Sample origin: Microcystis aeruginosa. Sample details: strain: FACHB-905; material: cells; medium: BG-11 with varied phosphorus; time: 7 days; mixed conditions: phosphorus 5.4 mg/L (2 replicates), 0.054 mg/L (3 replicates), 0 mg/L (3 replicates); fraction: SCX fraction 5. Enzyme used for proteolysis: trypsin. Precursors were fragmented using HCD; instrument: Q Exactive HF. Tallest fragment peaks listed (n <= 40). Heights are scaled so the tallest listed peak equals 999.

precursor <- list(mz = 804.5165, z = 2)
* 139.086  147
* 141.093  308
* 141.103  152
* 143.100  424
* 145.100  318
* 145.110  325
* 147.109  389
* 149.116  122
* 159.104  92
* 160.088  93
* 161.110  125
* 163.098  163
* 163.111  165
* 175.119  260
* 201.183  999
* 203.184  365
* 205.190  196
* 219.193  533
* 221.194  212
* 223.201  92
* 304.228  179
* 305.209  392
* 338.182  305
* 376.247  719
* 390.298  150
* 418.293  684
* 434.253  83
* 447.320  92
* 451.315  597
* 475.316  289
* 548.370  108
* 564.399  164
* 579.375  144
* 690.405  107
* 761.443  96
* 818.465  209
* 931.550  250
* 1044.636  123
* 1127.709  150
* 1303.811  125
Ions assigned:
m/z 376.25: b1
m/z 451.32: y1
m/z 305.21: cleaved tag
m/z 475.32: b2
m/z 931.55: b7
m/z 818.47: b6
m/z 564.40: y2
m/z 1044.64: b8
m/z 548.37: a3
m/z 690.41: b4
m/z 761.44: b5
m/z 447.32: a2
ID: [+304.2054]-AVTNAGLIIK[+304.2054] [0.99]
Molecular formula: C59[13C]14H130N18[15N]2O19; Precursor error: -2.9 ppm; Intensity explained: 30%; Backbone bonds with an ion: 8 of 9; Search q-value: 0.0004; Taxon: Microcystis aeruginosa; Measured neutral mass: 1607.018 Da